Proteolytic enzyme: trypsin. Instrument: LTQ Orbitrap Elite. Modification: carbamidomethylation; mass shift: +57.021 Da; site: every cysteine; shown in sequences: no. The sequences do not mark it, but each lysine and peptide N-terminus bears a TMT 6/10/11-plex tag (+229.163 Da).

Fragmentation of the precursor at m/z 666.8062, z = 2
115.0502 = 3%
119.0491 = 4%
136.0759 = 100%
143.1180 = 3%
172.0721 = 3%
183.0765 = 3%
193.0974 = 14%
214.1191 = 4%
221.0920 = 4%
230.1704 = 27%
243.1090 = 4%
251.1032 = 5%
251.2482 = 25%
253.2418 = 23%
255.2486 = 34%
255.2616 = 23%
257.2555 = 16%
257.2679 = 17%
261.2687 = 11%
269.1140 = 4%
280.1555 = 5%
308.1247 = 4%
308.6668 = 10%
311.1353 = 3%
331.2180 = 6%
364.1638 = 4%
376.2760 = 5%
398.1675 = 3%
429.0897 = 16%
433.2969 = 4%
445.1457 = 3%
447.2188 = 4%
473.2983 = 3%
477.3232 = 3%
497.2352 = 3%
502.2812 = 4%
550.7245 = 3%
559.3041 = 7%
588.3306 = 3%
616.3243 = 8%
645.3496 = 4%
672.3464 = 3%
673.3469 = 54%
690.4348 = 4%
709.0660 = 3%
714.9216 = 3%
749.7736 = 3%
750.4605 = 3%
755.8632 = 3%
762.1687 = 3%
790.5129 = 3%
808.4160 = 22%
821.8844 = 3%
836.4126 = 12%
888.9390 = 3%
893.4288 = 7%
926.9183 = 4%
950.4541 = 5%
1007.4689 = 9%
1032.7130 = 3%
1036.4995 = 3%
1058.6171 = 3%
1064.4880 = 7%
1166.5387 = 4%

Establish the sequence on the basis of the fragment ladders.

The precursor appears at m/z 666.8062 with charge 2+; its neutral mass is 1331.598 Da.

b series | from N-terminus | start H+ (1.007):
b1 331.2180: +330.2107 = T with the terminal +229.16
b? 502.2812: +171.0632 = a gap that could be G + N
b? 559.3041: +57.0229 = G
b? 616.3243: +57.0202 = G
b? 673.3469: +57.0226 = G
b? 836.4126: +163.0657 = Y
b? 893.4288: +57.0162 = G
b? 950.4541: +57.0253 = G
b? 1007.4689: +57.0148 = G
b? 1064.4880: +57.0191 = G
Step from the last b ion to MH+ less water: 250.11 = a gap that could be S + Y

Reading, N- to C-terminus: T<gap 171.0632>GGGYGGGG<gap 250.11> (unresolved stretches are given as masses).

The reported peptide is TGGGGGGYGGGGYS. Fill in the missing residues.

GGG accounts for the 171.0632 gap (calc. 171.064).
YS accounts for the 250.11 gap (calc. 250.095).
Calculated mass 1331.594 Da; observed 1331.598 Da.

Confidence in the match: very high
Peak identities: y2 +YS = 269.1140, b1 +T = 331.2180, b4 +GGG = 502.2812, b5 +G = 559.3041, b6 +G = 616.3243, b7 +G = 673.3469, b8 +Y = 836.4126, b9 +G = 893.4288, b10 +G = 950.4541, b11 +G = 1007.4689, b12 +G = 1064.4880, y2-H2O = 251.1032, y3-H2O = 308.1247, a6 = 588.3306, a7 = 645.3496, a8 = 808.4160, a12 = 1036.4995, int(GGG) = 172.0721, immonium Y = 136.0759, whole tag = 230.1704